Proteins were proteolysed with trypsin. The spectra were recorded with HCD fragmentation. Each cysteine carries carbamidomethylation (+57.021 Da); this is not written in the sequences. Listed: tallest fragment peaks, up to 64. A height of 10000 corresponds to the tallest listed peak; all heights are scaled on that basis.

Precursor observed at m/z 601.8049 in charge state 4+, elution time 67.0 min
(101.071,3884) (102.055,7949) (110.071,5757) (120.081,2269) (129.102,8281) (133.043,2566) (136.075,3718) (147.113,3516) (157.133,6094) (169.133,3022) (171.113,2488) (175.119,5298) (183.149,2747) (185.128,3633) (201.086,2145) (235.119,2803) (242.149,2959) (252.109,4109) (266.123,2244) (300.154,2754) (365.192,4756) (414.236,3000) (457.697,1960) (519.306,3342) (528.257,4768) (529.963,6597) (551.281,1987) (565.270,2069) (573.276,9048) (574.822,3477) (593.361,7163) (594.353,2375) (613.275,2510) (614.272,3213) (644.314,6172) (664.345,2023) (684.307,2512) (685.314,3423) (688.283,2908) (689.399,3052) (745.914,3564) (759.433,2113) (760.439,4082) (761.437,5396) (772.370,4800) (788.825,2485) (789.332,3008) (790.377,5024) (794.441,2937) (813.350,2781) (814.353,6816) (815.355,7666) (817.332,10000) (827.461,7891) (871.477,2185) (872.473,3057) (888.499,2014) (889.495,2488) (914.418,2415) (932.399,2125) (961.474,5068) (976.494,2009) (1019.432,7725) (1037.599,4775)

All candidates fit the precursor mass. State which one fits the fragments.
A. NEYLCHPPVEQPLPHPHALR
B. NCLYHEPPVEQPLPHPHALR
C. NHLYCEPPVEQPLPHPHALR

It's C: NHLYCEPPVEQPLPHPHALR. b and y ions matched: 13 for A, 14 for B and 16 for C.

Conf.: high
Peak annotations:
| m/z | ion |
|---|---|
| 175.119 | y1 |
| 593.361 | y5 |
| 827.461 | y7 |
| 414.236 | y7²⁺ |
| 1037.599 | y9 |
| 519.306 | y9²⁺ |
| 745.914 | y13²⁺ |
| 794.441 | y14²⁺ |
| 529.963 | y14³⁺ |
| 252.109 | b2 |
| 365.192 | b3 |
| 528.257 | b4 |
| 688.283 | b5 |
| 817.332 | b6 |
| 457.697 | b7²⁺ |
| 684.307 | b11²⁺ |
| 574.822 | y10-NH3²⁺ |
| 789.332 | a6 |
| 551.281 | int(PPVEQ) |
| 101.071 | immonium Q |
| 102.055 | immonium E |
| 110.071 | immonium H |
| 133.043 | immonium C(cam) |
| 136.075 | immonium Y |